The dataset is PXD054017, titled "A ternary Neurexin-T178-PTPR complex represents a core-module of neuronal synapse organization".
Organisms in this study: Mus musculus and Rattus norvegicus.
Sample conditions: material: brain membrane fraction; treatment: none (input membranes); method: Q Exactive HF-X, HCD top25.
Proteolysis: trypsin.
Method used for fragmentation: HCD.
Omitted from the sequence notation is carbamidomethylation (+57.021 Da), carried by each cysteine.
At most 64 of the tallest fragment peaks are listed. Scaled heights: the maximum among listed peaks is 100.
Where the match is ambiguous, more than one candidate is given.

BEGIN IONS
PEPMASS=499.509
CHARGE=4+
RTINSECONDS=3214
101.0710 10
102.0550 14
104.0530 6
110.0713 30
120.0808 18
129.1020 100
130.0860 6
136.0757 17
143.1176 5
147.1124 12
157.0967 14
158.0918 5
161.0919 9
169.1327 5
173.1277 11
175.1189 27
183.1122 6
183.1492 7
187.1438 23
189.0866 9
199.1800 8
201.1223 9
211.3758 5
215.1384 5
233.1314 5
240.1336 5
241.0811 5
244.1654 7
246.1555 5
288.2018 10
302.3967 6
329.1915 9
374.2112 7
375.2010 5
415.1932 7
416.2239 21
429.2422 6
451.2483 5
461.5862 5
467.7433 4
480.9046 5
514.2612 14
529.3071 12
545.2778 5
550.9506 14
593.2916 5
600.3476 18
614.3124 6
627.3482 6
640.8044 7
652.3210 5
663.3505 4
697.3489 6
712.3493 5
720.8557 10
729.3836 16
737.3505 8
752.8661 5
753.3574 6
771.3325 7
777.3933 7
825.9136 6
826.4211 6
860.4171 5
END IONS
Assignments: 129.1020 is a2, 110.0713 is Imm-H, 175.1189 is y1, 416.2239 is y4, 600.3476 is y6, 729.3836 is y7, 550.9506 is y15+++, 157.0967 is b2, 102.0550 is Imm-E, 529.3071 is y5, 173.1277 is int. VT-CO, 720.8557 is y13++, 189.0866 is int. TS, 201.1223 is int. VT, 161.0919 is int. TS-CO, 329.1915 is y3, 777.3933 is y14++, 826.4211 is y15++ isotope, 183.1122 is int. VT-H2O, 429.2422 is y8++, 825.9136 is y15++, 712.3493 is y7-NH3, 240.1336 is b3-H2O, 652.3210 is y12++, 158.0918 is y1-NH3, 480.9046 is y13+++, 593.2916 is y11-NH3++
Proposed sequence: GVTSPLHTDTEKEAISPGR - 99%
Monoisotopic mass: 1994.0069 Da
Bond coverage: 12 of 18
Protein: NHS-like protein 2 (Nhsl2, B1AXH1)
Protein positions: 1052-1070
Organism: Mus musculus
Neutral mass: 1994.007 Da
Order not fixed by the main ion series: G1-V2, T3-S4, T8-E11, P17-G18